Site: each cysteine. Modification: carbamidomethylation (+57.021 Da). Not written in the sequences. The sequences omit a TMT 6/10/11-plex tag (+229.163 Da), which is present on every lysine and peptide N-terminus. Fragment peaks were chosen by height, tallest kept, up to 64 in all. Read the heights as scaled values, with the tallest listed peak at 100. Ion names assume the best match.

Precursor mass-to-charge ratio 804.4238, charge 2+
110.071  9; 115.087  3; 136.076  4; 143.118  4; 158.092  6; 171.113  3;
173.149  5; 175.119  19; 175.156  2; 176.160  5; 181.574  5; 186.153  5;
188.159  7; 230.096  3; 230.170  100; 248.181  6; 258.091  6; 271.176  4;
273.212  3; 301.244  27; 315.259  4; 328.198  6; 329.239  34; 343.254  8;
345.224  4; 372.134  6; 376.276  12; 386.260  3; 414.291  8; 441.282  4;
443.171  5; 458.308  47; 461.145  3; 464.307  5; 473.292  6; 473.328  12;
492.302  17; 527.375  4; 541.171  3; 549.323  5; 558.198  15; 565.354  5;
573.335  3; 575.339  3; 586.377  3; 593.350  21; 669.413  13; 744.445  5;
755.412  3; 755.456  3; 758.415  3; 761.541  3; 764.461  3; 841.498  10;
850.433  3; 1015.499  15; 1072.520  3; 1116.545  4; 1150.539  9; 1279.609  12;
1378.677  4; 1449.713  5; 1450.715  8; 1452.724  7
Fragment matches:
| m/z | ion |
|---|---|
| 230.17 | whole tag |
| 458.31 | y4 |
| 329.24 | b1 |
| 301.24 | a1 |
| 593.35 | b3 |
| 175.12 | y1 |
| 492.30 | b2 |
| 1015.50 | y9 |
| 558.20 | internal PCNAD |
| 1279.61 | y11 |
| 1150.54 | b8 |
| 328.20 | y3-NH3 |
| 158.09 | y1-NH3 |
| 372.13 | internal PCN |
| 258.09 | internal PC |
| 443.17 | internal PCNA |
| 464.31 | a2 |
| 565.35 | a3 |
| 345.22 | y3 |
| 1116.55 | y10 |
| 136.08 | immonium Y |
| 441.28 | y4-NH3 |
| 143.12 | internal IG-CO |
| 271.18 | y2-NH3 |
| 171.11 | internal IG |
| 758.42 | y7 |
| 850.43 | b5 |
| 575.34 | b3-H2O |
| 230.10 | internal PC-CO |
| 461.15 | internal CNAD |
| 573.34 | y5 |
Sequences that fit:
  VYTPCNADIGLR (confidence 0.99)
Chemical formula: C67[13C]4H115N18[15N]O21S | Calculated monoisotopic mass: 1606.8340 Da | Mass error: -0.6 ppm | Bond coverage: 8 of 11 | Measured neutral mass: 1606.833 Da | Stretches of unproven order: P4-C5, N6-A7, G10-L11

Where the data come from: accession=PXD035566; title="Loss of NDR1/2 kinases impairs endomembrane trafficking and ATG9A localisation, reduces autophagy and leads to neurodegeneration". Biological source: Mus musculus. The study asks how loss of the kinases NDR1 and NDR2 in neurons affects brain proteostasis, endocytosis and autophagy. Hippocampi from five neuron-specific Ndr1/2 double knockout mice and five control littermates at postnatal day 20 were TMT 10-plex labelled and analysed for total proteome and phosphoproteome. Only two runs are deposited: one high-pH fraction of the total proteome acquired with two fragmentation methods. Hippocampus lysis, trypsin digestion, TMT 10-plex labelling, pooling, C18 cleanup, sequential TiO2/Fe-NTA phosphoenrichment (flow-through for total proteome), high-pH reversed-phase fractionation; DDA on Orbitrap Eclipse with HCD MS2 or SPS MS3. The sample: strain: C57BL/6J background; material: hippocampus; time: postnatal day 20; extract: total proteome (phospho-enrichment flow-through), high-pH reversed-phase fraction; tmt mix: 5 control and 5 Ndr1/2 double knockout hippocampi; fraction: high-pH fraction 4. Cleaved with trypsin. MS2 spectra: HCD, acquired on Orbitrap Eclipse.